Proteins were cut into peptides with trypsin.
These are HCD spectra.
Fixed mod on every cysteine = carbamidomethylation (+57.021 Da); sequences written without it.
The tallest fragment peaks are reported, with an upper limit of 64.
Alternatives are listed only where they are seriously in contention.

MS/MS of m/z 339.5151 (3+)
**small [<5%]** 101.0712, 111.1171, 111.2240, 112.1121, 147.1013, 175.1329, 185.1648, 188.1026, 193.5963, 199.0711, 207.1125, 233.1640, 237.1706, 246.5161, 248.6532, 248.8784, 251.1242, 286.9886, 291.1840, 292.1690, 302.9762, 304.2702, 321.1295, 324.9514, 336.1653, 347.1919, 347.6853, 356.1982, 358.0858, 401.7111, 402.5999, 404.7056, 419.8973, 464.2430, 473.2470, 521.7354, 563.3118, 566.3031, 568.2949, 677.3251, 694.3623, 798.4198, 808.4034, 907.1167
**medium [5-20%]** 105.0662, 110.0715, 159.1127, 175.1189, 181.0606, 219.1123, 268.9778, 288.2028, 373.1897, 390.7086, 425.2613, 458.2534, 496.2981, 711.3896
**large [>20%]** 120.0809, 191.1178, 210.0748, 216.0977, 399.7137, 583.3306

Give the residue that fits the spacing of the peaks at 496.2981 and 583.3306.
Delta = 87.0325; match: serine (S) (residue mass 87.0320).

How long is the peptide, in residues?
Number of residues: 9.

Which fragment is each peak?
y1 175.1189 | y2 288.2028 | y3 425.2613 | y4 496.2981 | y4^2 248.6532 | y5 583.3306 | y5^2 292.1690 | y6 711.3896 | y6^2 356.1982 | y7 798.4198 | y7^2 399.7137 | y8^2 473.2470 | b2 219.1123 | y5-NH3 566.3031 | y6-NH3 694.3623 | y6-H2O^2 347.1919 | y6-NH3^2 347.6853 | y7-H2O^2 390.7086 | y8-H2O^2 464.2430 | a2 191.1178 | internal SQ-CO 188.1026 | internal SQ 216.0977 | Q immonium 101.0712 | H immonium 110.0715 | F immonium 120.0809

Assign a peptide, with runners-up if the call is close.
AFSQSAHLR (99%)

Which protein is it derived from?
Zinc finger protein 16 (ZNF16, P17020), residues 385 to 393.